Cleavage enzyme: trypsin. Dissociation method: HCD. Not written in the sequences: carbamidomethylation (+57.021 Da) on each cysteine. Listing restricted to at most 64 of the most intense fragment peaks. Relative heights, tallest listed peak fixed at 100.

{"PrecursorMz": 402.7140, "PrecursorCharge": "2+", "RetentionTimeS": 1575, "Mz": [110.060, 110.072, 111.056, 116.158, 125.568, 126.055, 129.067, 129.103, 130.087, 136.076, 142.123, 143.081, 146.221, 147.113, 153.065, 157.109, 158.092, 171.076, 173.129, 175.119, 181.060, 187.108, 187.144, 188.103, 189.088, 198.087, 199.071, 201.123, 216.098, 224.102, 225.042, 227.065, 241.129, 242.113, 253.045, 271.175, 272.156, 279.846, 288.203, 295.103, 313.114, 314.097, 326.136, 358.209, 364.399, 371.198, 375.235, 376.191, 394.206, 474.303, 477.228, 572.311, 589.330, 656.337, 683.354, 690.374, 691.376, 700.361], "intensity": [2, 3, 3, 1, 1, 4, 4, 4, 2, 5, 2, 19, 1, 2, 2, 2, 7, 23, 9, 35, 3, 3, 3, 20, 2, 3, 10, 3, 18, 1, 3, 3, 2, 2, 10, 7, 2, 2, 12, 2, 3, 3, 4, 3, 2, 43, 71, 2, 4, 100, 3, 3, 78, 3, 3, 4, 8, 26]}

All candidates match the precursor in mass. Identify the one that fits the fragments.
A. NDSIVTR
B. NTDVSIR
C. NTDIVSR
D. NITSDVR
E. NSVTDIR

Result: B, NTDVSIR.

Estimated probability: 99%
What each peak is: y1 at 175.119 | y2 at 288.203 | y3 at 375.235 | y4 at 474.303 | y5 at 589.330 | y6 at 690.374 | b2 at 216.098 | y1-H2O at 157.109 | y1-NH3 at 158.092 | y2-NH3 at 271.175 | y3-NH3 at 358.209 | b2-H2O at 198.087 | b2-NH3 at 199.071 | b3-H2O at 313.114 | b3-NH3 at 314.097 | a2 at 188.103 | int(SI-CO) at 173.129 | int(VS) at 187.108 | int(SI) at 201.123